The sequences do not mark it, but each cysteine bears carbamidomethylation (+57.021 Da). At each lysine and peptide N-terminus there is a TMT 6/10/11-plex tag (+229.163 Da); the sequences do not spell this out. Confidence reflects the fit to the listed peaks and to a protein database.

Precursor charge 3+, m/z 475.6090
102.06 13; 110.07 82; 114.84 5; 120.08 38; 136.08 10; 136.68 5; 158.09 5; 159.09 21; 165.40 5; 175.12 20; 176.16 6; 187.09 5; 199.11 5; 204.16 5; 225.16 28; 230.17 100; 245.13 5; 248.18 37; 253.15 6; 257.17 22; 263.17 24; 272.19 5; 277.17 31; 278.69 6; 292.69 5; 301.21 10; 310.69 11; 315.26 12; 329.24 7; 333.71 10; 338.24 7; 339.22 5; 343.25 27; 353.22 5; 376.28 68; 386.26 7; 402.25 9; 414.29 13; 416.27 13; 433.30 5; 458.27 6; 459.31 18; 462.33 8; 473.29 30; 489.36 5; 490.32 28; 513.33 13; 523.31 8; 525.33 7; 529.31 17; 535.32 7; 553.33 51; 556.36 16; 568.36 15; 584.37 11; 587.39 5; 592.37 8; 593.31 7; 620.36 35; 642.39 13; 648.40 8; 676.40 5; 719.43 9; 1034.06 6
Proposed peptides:
  TAAFVLAM[+15.9949]LSR	firm, 99%
Modifications: oxidation on M8; Chemical formula: C61[13C]4H110N15[15N]O17S; Error: -0.6 ppm; Explained intensity: 29%; Cleavages seen: 6 of 10; Observed mass: 1423.805 Da
Assigned peaks: Imm-F 120.08, y(1)-NH3 158.09, y(1) 175.12, tag ion 230.17, y(2)-NH3 245.13, b(2) 402.25, y(4)-CH4SO 458.27, b(3) 473.29, y(5)-CH4SO 529.31, a(4) 592.37, y(5) 593.31, b(4) 620.36, y(6)-CH4SO 642.39, b(5) 719.43

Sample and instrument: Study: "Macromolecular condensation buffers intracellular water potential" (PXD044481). Biological source: Mus musculus. Primary mouse lung fibroblasts were adapted for two weeks to different temperatures and medium osmolarities to study proteome and phosphoproteome adaptation to changes in water potential. Ten samples (five conditions in duplicate) were TMT-labelled, pooled and fractionated. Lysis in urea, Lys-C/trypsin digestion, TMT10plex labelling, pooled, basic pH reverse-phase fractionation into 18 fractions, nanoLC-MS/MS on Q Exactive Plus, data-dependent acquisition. Recorded for this sample: material: primary lung fibroblasts; tmt channels: control, hypoosmotic, hyperosmotic, low temperature, high temperature (duplicates) mixed in one run. Protease used: trypsin. Dissociation method: HCD.